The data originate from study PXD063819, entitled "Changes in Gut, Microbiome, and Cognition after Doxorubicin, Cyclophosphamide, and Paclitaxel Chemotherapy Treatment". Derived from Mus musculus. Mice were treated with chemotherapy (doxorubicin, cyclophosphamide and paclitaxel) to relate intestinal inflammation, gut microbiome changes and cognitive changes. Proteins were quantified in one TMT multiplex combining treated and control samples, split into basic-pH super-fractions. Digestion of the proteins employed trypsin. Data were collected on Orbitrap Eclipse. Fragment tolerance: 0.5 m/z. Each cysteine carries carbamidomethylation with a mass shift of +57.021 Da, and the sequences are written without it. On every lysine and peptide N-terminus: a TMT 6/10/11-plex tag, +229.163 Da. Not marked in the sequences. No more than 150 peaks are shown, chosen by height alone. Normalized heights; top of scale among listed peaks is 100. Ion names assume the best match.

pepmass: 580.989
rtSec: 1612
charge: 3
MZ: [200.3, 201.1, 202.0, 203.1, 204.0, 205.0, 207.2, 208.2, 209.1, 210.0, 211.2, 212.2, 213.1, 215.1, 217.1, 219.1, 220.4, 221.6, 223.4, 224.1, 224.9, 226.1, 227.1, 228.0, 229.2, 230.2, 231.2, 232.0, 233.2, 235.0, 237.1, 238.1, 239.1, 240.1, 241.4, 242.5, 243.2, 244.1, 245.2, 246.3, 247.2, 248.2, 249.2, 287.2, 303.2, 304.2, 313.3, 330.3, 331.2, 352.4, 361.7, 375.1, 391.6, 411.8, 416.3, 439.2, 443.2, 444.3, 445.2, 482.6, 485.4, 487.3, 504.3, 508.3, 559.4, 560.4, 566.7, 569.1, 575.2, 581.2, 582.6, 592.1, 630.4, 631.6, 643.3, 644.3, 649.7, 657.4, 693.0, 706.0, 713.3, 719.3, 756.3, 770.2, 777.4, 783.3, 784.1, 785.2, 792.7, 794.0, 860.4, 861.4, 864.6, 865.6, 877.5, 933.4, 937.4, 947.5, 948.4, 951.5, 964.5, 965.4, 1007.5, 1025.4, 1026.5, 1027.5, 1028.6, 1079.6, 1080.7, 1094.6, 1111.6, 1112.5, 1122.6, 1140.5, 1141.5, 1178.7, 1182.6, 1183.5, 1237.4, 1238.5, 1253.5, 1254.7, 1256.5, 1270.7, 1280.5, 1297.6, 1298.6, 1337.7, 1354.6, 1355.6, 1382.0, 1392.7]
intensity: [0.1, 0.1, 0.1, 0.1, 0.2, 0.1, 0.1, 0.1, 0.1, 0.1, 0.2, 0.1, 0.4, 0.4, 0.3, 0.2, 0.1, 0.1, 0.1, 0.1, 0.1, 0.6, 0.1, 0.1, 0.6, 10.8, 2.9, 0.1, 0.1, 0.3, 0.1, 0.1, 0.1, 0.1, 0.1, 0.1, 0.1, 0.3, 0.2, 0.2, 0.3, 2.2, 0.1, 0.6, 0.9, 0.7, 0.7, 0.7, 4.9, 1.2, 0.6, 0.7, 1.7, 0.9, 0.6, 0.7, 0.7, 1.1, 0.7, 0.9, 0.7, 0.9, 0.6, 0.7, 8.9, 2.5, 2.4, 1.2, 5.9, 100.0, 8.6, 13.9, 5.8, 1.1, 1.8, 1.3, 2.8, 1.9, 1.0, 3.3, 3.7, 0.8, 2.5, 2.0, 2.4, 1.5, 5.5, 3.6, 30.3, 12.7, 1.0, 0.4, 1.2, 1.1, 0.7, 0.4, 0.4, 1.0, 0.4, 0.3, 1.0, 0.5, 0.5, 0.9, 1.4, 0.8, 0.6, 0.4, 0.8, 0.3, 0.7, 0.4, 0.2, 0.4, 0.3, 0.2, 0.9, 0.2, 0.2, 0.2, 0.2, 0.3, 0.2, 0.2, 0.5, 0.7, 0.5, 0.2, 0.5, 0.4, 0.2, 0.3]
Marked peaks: 303.2 (a1), 331.2 (b1), 416.3 (a2), 439.2 (y5²⁺), 444.3 (b2), 559.4 (b3), 560.4 (b3 isotope), 575.2 (p-H2O³⁺), 592.1 (y8²⁺), 630.4 (b4), 631.6 (b4 isotope), 643.3 (y3-H2O), 649.7 (y9²⁺), 706.0 (y10²⁺), 777.4 (b5), 784.1 (b10²⁺), 864.6 (b6), 877.5 (y5), 964.5 (y6), 965.4 (y6 isotope), 1080.7 (b8), 1111.6 (y7), 1112.5 (y7 isotope), 1182.6 (y8), 1183.5 (y8 isotope), 1297.6 (y9), 1298.6 (y9 isotope)
First choice: TLDAFSSEKER
Confidence: very high
Molecular formula: C70[13C]8H127N17[15N]2O25; Calculated mass: 1739.9460 Da; Intensity explained: 24%; Cleavages seen: 8 of 10; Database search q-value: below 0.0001; Protein: Serine/threonine-protein phosphatase CPPED1 (Cpped1, Q8BFS6); Location: 17-27; Taxon: Mus musculus